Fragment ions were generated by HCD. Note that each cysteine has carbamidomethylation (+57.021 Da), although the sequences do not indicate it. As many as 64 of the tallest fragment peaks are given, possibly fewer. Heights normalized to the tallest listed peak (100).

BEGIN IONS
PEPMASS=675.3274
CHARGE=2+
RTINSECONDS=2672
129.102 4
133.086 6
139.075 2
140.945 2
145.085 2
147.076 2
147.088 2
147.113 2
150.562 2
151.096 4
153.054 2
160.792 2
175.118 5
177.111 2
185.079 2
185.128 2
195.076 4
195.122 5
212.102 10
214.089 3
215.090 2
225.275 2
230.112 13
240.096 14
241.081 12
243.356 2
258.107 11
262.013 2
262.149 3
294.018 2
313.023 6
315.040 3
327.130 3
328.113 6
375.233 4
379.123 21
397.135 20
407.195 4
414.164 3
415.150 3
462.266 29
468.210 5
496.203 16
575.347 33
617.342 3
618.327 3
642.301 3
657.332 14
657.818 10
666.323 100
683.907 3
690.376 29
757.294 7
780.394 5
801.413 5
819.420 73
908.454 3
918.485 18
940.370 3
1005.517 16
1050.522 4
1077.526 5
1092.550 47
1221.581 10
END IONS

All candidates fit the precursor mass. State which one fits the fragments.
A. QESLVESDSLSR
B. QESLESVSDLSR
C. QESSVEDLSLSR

C: QESSVEDLSLSR. Per candidate, the matched b and y ions number 8 for A, 7 for B and 12 for C.

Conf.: very strong, 99%
Annotated peaks: 175.118: y1; 230.112: a2; 240.096: b2-H2O; 241.081: b2-NH3; 258.107: b2; 262.149: y2; 327.130: b3-H2O; 328.113: b3-NH3; 375.233: y3; 414.164: b4-H2O; 462.266: y4; 575.347: y5; 666.323: prec-H2O^2; 690.376: y6; 757.294: b7-H2O; 801.413: y7-H2O; 819.420: y7; 918.485: y8; 1005.517: y9; 1092.550: y10; 1221.581: y11